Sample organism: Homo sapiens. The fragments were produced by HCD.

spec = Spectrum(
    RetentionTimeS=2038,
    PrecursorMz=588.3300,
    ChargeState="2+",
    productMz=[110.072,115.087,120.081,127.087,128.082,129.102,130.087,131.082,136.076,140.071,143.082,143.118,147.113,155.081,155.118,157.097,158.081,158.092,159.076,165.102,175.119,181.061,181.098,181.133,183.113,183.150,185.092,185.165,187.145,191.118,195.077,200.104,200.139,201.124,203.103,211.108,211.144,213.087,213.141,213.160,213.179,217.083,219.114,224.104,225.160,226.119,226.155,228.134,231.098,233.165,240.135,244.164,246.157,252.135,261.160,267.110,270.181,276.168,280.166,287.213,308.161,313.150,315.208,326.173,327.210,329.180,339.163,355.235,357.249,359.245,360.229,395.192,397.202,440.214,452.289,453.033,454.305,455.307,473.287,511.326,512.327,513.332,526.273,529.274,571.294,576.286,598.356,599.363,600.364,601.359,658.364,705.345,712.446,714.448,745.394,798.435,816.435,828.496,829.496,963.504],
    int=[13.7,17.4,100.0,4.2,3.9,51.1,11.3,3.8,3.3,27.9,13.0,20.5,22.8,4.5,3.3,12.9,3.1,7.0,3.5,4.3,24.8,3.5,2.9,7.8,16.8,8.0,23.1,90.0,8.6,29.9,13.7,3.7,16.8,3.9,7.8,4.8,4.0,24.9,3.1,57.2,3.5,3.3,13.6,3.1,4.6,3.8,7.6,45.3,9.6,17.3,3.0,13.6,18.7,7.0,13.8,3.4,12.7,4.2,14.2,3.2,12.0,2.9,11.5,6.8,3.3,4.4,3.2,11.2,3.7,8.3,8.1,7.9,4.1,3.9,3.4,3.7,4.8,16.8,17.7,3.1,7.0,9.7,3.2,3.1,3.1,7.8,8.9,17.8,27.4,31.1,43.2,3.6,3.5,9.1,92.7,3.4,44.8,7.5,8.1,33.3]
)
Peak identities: 120.081 imm(F), 158.092 y1-NH3, 175.119 y1, 185.165 a2, 213.160 b2, 246.157 y2, 359.245 y3, 360.229 b3, 473.287 y4, 658.364 y6, 745.394 y7, 816.435 y8, 963.504 y9
Likeliest peptide: VLFASGQNLAR (confidence 99%)
PTMs: none
Molecular formula: C52H86N16O15
Theoretical neutral mass: 1174.6459 Da
Precursor mass error: -0.3 ppm
Backbone bonds with an ion: 8 of 10
Source protein: Cytosol aminopeptidase (LAP3, P28838)
Location: 190-200
Protein's organism: Homo sapiens